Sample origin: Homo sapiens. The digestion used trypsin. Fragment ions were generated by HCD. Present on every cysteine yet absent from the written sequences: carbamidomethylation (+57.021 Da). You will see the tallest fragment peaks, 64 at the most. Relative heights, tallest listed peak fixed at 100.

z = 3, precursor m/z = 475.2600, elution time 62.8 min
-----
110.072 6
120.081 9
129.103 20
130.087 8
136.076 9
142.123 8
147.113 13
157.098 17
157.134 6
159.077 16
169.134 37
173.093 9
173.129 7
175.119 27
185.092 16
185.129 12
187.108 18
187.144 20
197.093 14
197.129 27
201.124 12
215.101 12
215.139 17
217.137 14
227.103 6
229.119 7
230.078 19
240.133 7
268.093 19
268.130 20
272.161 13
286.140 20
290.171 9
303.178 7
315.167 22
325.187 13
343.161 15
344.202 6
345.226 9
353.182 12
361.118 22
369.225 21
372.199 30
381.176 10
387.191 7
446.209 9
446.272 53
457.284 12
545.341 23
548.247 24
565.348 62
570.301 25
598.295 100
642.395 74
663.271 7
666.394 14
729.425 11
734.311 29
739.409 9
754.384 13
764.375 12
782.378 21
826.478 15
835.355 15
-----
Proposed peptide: RQSPEPSPVTLGR (0.99)
Elemental formula: C60H102N20O20
Intensity explained: 37%
Cleavages seen: 9 of 12
Protein: Bromodomain adjacent to zinc finger domain protein 1A (BAZ1A, Q9NRL2)
Residues: 1411-1423
Identified fragments:
- y_1, 175.119
- y_3, 345.226
- y_4, 446.272
- y_5, 545.341
- y_6, 642.395
- y_7, 729.425
- y_8, 826.478
- y_11^2, 570.301
- b_3, 372.199
- b_5, 598.295
- b_7, 782.378
- b_7-18, 764.375
- a_3, 344.202
- a_7, 754.384
- internal TLG, 272.161